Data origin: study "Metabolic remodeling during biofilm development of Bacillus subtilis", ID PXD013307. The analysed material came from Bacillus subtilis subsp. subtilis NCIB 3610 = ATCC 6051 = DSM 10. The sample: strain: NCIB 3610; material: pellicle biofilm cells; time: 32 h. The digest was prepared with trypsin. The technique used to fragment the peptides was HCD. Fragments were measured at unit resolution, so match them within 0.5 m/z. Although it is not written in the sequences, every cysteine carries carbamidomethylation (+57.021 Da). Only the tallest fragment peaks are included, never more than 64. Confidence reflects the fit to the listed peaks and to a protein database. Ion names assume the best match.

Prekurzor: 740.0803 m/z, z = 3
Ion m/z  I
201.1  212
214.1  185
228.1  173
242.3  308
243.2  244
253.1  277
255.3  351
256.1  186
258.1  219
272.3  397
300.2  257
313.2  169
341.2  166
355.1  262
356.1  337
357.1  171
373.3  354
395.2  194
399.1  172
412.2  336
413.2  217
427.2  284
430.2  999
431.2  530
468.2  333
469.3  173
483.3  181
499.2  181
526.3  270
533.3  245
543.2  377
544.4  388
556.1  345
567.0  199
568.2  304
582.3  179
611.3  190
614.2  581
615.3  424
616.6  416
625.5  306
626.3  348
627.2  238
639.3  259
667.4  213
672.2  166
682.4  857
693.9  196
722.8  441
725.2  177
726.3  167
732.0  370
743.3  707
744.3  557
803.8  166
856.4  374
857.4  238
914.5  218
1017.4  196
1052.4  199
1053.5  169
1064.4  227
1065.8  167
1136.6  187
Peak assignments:
430.2 → y4
543.2 → y5
614.2 → y6
743.3 → y7
856.4 → y8
1064.4 → b11
568.2 → b12²⁺
625.5 → b13²⁺
526.3 → y5-NH3
468.2 → b5-H2O
272.3 → y2 or y5²⁺
355.1 → b4-H2O or y3-H2O
373.3 → y3 or b4
914.5 → b19-H2O²⁺ or y18-H2O²⁺
857.4 → y8+i
Peptide call: SVSVLLAGHEAANLLEALGTPR (0.99)
Monoisotopic mass: 2217.2117 Da; Mass error: +3.3 ppm; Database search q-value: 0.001; Source protein: Cyclo(L-leucyl-L-leucyl) synthase (yvmC, O34351); Position in protein: 61-82; Species: Bacillus subtilis; Neutral mass: 2217.219 Da; Order not fixed by the main ion series: S1-A11, G19-R22